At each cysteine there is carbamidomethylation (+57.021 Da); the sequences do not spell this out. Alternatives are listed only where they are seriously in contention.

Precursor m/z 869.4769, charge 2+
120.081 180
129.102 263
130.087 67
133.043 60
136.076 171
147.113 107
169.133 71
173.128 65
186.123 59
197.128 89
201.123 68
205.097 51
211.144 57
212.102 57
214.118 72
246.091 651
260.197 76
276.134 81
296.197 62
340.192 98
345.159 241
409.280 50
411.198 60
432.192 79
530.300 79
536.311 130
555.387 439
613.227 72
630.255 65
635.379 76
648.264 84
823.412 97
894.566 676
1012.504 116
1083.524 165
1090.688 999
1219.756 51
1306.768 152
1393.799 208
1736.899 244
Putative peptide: MNVSSEPVPLEPVVIK
Certainty: confident
PTMs: none
Chemical formula: C78H132N18O24S
Mass error: +0.6 ppm
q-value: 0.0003
From protein: Ubiquitin fusion degradation protein 1 homolog (NEMVEDRAFT_v1g189007, A7SET4)
Residues: 237-252
Residues the ladder does not order: M1-N2, S5-E6, P7-V8, P9-E11, P12-V14
Assigned peaks: 147.113 = y1, 260.197 = y2, 555.387 = y5, 894.566 = y8, 1090.688 = y10, 1306.768 = y12, 1393.799 = y13, 246.091 = b2, 345.159 = b3, 432.192 = b4, 648.264 = b6, 129.102 = y1-H2O, 130.087 = y1-NH3, 630.255 = b6-H2O, 169.133 = int PV-CO, 186.123 = int NV-CO, 197.128 = int PV, 211.144 = int PL, 214.118 = int NV, 296.197 = int PVV, 409.280 = int PVVI, 536.311 = int PVPLE, 635.379 = int PLEPVV

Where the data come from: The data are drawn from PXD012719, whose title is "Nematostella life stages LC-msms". In terms of species, the sample is from Nematostella vectensis. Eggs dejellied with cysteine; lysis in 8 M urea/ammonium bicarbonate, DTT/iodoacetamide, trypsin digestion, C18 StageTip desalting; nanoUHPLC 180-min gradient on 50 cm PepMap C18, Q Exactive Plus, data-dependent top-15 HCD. The protease used was trypsin. Fragment m/z values are singly charged equivalents where a charge could be assigned, and as recorded otherwise.